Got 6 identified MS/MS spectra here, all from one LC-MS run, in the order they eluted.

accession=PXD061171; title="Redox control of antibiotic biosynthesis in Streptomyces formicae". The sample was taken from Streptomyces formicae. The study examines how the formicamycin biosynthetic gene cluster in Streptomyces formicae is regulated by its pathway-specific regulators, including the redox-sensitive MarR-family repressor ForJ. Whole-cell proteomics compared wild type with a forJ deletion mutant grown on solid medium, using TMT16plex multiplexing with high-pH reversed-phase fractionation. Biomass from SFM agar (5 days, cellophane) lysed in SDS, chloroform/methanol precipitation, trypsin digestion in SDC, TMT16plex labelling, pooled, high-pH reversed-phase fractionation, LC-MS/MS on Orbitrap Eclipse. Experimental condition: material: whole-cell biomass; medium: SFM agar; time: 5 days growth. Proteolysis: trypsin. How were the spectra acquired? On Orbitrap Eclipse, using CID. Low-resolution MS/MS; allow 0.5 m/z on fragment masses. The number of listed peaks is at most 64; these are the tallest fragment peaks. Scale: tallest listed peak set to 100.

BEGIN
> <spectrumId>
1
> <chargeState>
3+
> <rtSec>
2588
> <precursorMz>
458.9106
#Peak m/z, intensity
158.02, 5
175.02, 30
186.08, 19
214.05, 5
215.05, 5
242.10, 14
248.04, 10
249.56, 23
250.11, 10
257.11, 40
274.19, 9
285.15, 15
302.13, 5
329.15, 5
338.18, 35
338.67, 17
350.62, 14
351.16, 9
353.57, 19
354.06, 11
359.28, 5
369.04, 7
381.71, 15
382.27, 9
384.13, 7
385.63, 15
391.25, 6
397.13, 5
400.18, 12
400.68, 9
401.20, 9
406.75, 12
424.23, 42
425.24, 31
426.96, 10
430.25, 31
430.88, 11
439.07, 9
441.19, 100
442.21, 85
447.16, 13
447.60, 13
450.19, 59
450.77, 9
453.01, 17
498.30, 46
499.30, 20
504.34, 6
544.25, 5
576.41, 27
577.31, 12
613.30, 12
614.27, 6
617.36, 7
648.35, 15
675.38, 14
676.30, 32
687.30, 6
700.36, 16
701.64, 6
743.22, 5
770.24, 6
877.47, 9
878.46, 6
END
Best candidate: [+304.2071]-DGVVSDPPER
Confidence: very strong
Fragment assignments: y(1)+ = 175.02, y(3)+ = 401.20, y(4)+ = 498.30, y(5)+ = 613.30, y(6)+ = 700.36, y(6)++ = 350.62, y(7)++ = 400.18, y(8)++ = 450.19, b(3)+ = 576.41, b(4)+ = 675.38, b(4)++ = 338.18, b(5)++ = 381.71, b(6)+ = 877.47, y(1)-NH3+ = 158.02, y(3)-NH3+ = 384.13, y(7)-H2O++ = 391.25, b(6)-H2O++ = 430.25, prec-H2O+++ = 453.01, y(4)+ iso1 = 499.30, b(3)+ iso1 = 577.31, y(5)+ iso1 = 614.27, b(6)+ iso1 = 878.46

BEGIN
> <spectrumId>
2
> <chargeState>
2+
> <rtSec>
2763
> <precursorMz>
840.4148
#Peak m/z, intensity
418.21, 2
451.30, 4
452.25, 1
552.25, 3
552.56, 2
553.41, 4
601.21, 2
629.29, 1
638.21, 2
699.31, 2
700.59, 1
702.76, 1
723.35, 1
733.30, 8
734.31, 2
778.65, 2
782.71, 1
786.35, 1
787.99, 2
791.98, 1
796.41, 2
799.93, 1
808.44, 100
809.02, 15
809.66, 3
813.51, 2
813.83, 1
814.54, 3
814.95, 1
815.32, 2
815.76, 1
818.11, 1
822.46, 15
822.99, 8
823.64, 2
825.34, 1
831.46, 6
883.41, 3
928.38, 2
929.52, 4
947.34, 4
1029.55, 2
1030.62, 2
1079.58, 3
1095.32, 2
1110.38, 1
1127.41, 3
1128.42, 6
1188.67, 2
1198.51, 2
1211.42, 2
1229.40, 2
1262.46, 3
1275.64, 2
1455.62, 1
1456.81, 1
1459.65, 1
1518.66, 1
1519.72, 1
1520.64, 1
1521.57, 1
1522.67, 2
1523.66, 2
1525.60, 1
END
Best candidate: [+304.2071]-IAEDAQM[+15.9949]PAEER
Confidence: strong
Fragment assignments: y(8)+ = 947.34, y(11)+ = 1262.46, b(1)+ = 418.21, b(4)+ = 733.30, b(7)+ = 1079.58, prec-H2O++ = 831.46, b(4)+ iso1 = 734.31

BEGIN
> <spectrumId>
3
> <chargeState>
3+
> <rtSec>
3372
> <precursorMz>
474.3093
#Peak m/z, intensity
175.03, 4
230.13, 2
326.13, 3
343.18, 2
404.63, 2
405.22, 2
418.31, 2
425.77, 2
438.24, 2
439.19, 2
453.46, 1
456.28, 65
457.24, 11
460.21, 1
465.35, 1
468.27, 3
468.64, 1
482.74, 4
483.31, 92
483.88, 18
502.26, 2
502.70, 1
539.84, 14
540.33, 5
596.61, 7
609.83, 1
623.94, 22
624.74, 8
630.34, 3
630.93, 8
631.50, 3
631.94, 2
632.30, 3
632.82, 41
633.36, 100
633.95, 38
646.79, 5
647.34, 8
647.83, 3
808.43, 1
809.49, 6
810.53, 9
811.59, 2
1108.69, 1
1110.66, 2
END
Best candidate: [+304.2071]-LK[+304.2071]DLPAR
Confidence: very strong
Fragment assignments: y(1)+ = 175.03, y(4)+ = 456.28, y(6)++ = 502.26, b(1)+ = 418.31, b(2)++ = 425.77, b(3)++ = 483.31, b(4)++ = 539.84, b(6)++ = 623.94, y(3)-NH3+ = 326.13, y(4)-NH3+ = 439.19, y(4)+ iso1 = 457.24

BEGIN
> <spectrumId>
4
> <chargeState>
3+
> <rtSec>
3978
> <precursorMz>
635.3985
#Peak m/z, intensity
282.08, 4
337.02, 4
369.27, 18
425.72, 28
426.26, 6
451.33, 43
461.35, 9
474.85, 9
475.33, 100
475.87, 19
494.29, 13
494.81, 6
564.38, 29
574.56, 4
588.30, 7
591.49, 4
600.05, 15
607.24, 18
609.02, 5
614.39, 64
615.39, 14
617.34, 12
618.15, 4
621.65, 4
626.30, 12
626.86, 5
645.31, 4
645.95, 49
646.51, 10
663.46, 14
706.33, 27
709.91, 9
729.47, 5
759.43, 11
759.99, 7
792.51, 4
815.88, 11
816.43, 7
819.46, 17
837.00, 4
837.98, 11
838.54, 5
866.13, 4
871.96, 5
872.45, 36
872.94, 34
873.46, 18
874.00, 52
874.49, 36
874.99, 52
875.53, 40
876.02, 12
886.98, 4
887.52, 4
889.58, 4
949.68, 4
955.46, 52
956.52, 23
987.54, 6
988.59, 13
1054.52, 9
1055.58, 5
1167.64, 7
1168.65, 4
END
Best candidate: [+304.2071]-K[+304.2071]IVPEDAGVIVR
Confidence: very strong
Fragment assignments: y(6)+ = 614.39, y(7)+ = 729.47, y(9)+ = 955.46, y(10)+ = 1054.52, y(11)+ = 1167.64, b(2)++ = 425.72, b(3)+ = 949.68, b(3)++ = 475.33, b(6)++ = 645.95, b(8)++ = 709.91, b(9)++ = 759.43, b(10)++ = 815.88, y(3)-H2O+ or b(1)++ = 369.27, y(6)+ iso1 = 615.39, y(9)+ iso1 = 956.52, y(10)+ iso1 = 1055.58, y(11)+ iso1 = 1168.65

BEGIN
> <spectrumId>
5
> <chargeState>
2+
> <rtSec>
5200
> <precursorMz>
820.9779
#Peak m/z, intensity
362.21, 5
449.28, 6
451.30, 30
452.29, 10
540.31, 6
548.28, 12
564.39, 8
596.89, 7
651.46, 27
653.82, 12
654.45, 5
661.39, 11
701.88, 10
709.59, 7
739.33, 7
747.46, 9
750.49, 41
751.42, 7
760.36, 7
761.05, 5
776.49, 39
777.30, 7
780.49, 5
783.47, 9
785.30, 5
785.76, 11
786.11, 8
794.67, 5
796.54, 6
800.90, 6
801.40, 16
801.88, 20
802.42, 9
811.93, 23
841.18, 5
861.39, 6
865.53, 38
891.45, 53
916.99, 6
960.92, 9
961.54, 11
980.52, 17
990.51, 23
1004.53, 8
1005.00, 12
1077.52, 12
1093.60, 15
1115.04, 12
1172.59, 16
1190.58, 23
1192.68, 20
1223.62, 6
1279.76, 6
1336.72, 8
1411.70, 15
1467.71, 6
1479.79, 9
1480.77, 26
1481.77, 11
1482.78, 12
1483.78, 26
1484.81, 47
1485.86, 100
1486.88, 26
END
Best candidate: [+304.2071]-GWLDDVSLK[+304.2071]
Confidence: very strong
Fragment assignments: y(1)+ = 451.30, y(2)+ = 564.39, y(3)+ = 651.46, y(4)+ = 750.49, y(5)+ = 865.53, y(6)+ = 980.52, y(7)+ = 1093.60, y(8)+ = 1279.76, b(1)+ = 362.21, b(2)+ = 548.28, b(3)+ = 661.39, b(4)+ = 776.49, b(5)+ = 891.45, b(6)+ = 990.51, b(7)+ = 1077.52, b(8)+ = 1190.58, b(8)-H2O+ = 1172.59, prec-H2O++ = 811.93, y(1)+ iso1 = 452.29, y(4)+ iso1 = 751.42, b(4)+ iso1 = 777.30

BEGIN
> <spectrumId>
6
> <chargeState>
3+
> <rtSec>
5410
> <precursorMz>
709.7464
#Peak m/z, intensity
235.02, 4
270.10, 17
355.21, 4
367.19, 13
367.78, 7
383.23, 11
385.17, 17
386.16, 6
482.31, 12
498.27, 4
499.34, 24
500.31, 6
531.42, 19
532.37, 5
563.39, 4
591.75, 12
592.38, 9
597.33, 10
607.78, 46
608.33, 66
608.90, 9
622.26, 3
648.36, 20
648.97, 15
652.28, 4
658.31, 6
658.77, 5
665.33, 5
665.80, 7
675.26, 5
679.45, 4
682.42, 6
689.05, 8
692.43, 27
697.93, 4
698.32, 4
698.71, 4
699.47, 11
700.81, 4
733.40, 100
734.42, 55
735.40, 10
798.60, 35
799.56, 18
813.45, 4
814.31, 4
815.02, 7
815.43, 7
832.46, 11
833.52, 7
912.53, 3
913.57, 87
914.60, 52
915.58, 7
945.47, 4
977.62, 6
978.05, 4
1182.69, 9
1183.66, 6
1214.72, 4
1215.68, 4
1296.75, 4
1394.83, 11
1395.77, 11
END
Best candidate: [+304.2071]-LLPAVDPGDLVPHPAGVR
Confidence: strong
Fragment assignments: y(5)+ = 499.34, y(7)+ = 733.40, y(8)+ = 832.46, y(9)+ = 945.47, y(12)+ = 1214.72, y(12)++ = 608.33, y(13)++ = 665.33, b(2)+ = 531.42, b(4)+ = 699.47, b(5)+ = 798.60, b(6)+ = 913.57, b(9)+ = 1182.69, b(9)++ = 591.75, b(10)++ = 648.36, b(11)+ = 1394.83, b(11)++ = 697.93, b(13)++ = 815.02, y(4)-NH3+ = 385.17, y(5)-NH3+ = 482.31, b(11)-H2O++ = 689.05, y(4)-NH3+ iso1 = 386.16, y(5)+ iso1 = 500.31, b(2)+ iso1 = 532.37, y(7)+ iso1 = 734.42, b(5)+ iso1 = 799.56, y(8)+ iso1 = 833.52, b(6)+ iso1 = 914.60, b(9)+ iso1 = 1183.66, y(12)+ iso1 = 1215.68, b(11)+ iso1 = 1395.77